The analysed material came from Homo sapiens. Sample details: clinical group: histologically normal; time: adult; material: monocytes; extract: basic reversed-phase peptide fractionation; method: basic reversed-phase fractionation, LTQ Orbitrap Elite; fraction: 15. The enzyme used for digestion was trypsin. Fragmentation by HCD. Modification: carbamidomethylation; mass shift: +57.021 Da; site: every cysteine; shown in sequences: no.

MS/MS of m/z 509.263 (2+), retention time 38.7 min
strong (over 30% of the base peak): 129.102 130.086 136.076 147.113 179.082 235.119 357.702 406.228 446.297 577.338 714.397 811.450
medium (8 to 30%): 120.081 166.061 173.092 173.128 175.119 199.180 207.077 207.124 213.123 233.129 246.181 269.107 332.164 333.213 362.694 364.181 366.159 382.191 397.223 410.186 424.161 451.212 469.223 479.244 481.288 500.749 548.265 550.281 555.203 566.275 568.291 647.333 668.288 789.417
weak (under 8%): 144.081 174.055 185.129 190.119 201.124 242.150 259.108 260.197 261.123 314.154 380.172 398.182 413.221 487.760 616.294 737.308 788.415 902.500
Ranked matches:
* (+43.01)-YPHMLSVK, probability 0.99
PTMs: carbamylation on the N-terminus; Formula: C46H72N12O12S; Monoisotopic mass: 1016.5113 Da; Intensity explained: 75%; Backbone bonds with an ion: 7 of 7; Protein's organism: Homo sapiens
Assigned peaks: 147.113 (y1 +K) | 246.181 (y2 +V) | 333.213 (y3 +S) | 446.297 (y4 +L) | 577.338 (y5 +M) | 714.397 (y6 +H) | 357.702 (y6++) | 811.450 (y7 +P) | 406.228 (y7++) | 207.077 (b1 +(+43.01)-Y) | 129.102 (y1-H2O) | 130.086 (y1-NH3) | 397.223 (y7-H2O++) | 179.082 (a1) | 500.749 (precursor-NH3++) | 173.128 (int(LS-CO)) | 201.124 (int(LS)) | 207.124 (int(PH-CO)) | 235.119 (int(PH)) | 269.107 (int(HM)) | 314.154 (int(MLS-H2O)) | 332.164 (int(MLS)) | 366.159 (int(PHM)) | 382.191 (int(HML)) | 469.223 (int(HMLS)) | 479.244 (int(PHML)) | 566.275 (int(PHMLS)) | 136.076 (imm. Y)